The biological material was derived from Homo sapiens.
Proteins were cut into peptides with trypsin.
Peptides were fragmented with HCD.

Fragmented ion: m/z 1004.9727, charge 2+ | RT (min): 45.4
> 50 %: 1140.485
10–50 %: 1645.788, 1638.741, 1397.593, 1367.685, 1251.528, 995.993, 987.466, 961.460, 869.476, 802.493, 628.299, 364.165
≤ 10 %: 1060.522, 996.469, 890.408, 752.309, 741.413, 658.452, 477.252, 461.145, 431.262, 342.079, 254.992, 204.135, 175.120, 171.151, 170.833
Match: KIELQEQPYQC[+57.0215]DIC[+57.0215]GK, 90%
Calculated monoisotopic mass: 2007.9394 Da
Protein: Zinc finger protein with KRAB and SCAN domains 5 (ZKSCAN5, Q9Y2L8)
Precursor neutral mass: 2007.931 Da
Assignments: 204.14: y2 | 364.17: y3 | 477.25: y4 | 741.41: b6 | 752.31: y6 | 869.48: b7 | 996.47: parent-NH3^2 | 1140.49: y9 | 1251.53: y10-NH3 | 1397.59: y11 | 1638.74: y13 | 1645.79: b13